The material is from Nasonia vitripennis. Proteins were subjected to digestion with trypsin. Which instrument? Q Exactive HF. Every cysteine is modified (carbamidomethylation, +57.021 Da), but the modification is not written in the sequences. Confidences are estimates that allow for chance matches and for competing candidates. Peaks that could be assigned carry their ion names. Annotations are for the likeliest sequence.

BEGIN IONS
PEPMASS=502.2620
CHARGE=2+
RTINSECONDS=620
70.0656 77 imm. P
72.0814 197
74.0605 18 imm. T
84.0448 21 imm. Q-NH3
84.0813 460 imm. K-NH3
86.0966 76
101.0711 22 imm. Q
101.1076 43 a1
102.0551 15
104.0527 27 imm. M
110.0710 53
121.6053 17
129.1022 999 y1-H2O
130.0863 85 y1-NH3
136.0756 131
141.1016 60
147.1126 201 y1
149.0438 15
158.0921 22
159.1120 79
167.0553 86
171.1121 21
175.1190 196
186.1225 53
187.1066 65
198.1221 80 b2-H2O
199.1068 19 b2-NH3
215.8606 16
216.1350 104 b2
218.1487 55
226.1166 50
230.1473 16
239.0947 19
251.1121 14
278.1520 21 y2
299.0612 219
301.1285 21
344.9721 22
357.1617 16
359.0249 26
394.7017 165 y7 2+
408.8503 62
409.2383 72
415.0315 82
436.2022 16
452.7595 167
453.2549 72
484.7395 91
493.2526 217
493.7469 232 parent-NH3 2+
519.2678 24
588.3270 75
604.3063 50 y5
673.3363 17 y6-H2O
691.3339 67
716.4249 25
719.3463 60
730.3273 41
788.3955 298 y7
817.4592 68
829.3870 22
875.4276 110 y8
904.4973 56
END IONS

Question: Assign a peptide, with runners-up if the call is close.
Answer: KSPSTPQMK
Chance of being right: 0.90

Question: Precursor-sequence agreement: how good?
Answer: By calculation the m/z is 502.2657, which means an error of -7.3 ppm.